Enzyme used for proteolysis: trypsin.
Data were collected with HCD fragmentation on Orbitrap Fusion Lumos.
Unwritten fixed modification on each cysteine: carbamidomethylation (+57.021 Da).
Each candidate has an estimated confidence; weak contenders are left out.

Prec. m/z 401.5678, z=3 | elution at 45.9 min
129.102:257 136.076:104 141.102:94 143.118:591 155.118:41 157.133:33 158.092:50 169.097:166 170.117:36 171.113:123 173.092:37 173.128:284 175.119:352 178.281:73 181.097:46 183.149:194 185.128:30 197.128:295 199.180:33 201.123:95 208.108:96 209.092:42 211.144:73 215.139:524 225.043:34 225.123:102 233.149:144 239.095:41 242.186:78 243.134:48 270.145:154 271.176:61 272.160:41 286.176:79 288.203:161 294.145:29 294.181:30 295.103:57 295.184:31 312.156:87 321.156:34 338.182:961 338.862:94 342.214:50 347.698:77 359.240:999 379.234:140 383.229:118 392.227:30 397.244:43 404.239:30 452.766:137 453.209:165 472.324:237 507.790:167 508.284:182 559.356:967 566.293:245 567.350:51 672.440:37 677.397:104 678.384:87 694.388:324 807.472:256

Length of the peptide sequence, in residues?
Residues: 10.

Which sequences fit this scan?
1) GLQPLKLDYR (99%)

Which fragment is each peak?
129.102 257 ?
136.076 104 imm. Y
141.102 94 ?
143.118 591 a2
155.118 41 ?
157.133 33 ?
158.092 50 y1-NH3
169.097 166 ?
170.117 36 ?
171.113 123 b2
173.092 37 ?
173.128 284 ?
175.119 352 y1
178.281 73 ?
181.097 46 ?
183.149 194 ?
185.128 30 ?
197.128 295 ?
199.180 33 ?
201.123 95 ?
208.108 96 ?
209.092 42 ?
211.144 73 ?
215.139 524 ?
225.043 34 ?
225.123 102 ?
233.149 144 ?
239.095 41 ?
242.186 78 ?
243.134 48 ?
270.145 154 ?
271.176 61 a3
272.160 41 ?
286.176 79 ?
288.203 161 ?
294.145 29 ?
294.181 30 ?
295.103 57 ?
295.184 31 ?
312.156 87 ?
321.156 34 y2-NH3
338.182 961 y2
338.862 94 ?
342.214 50 ?
347.698 77 y5^2
359.240 999 ?
379.234 140 ?
383.229 118 ?
392.227 30 ?
397.244 43 ?
404.239 30 y6^2
452.766 137 y7^2
453.209 165 y3
472.324 237 ?
507.790 167 y8-H2O^2
508.284 182 y8-NH3^2
559.356 967 ?
566.293 245 y4
567.350 51 internal PLKLD
672.440 37 ?
677.397 104 ?
678.384 87 ?
694.388 324 y5
807.472 256 y6

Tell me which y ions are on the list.
y1, y2, y3, y4, y5, y6 and y7.

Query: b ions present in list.
b2.

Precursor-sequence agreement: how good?
The calculated m/z is 401.5679, so the error is -0.3 ppm.

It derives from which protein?
Protein scribble homolog (SCRIB, Q14160), residues 1260 to 1269.